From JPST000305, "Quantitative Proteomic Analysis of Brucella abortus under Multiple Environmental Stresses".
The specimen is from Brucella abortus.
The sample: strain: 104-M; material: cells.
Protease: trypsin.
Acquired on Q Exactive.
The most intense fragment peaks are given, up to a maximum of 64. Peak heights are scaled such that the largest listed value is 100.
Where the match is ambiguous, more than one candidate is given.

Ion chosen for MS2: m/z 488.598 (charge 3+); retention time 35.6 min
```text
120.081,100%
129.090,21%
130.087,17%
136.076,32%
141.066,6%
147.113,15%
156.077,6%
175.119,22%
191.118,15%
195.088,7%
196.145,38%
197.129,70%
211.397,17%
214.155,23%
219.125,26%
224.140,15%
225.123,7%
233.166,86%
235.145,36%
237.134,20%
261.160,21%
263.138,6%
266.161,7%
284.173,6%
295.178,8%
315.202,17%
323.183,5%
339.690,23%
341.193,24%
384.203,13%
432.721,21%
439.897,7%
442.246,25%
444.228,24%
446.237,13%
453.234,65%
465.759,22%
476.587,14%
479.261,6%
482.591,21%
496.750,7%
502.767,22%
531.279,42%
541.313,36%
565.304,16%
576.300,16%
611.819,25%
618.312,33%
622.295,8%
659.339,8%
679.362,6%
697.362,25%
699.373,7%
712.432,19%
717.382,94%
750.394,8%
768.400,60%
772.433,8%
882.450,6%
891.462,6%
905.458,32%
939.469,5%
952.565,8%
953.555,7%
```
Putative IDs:
1. QLAFVHADQIGHK	near certain
Modifications: none
Molecular formula: C66H102N20O18
Monoisotopic mass: 1462.7681 Da
Explained intensity: 50%
Backbone bonds with an ion: 10 of 12
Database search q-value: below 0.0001
Species: Brucella abortus
Order not shown by the fragments: Q1-L2, Q9-I10
Ion assignments: 120.081 [F immonium], 130.087 [y1-NH3], 147.113 [y1], 195.088 [int GH], 214.155 [a2], 224.140 [b2-H2O], 225.123 [b2-NH3], 237.134 [int VH], 266.161 [y2-H2O], 284.173 [y2], 295.178 [b3-H2O], 323.183 [y3-H2O], 339.690 [b6-H2O²⁺], 341.193 [y3], 384.203 [int FVH], 432.721 [b8-H2O²⁺], 442.246 [b4-H2O], 444.228 [y8-H2O²⁺], 453.234 [y8²⁺], 482.591 [p-H2O³⁺], 496.750 [b9-H2O²⁺], 502.767 [y9²⁺], 541.313 [b5-H2O], 565.304 [y5-NH3], 576.300 [y10²⁺], 611.819 [y11²⁺], 659.339 [b12²⁺], 679.362 [b6-NH3], 697.362 [y6], 750.394 [b7-NH3], 768.400 [y7], 882.450 [b8], 905.458 [y8]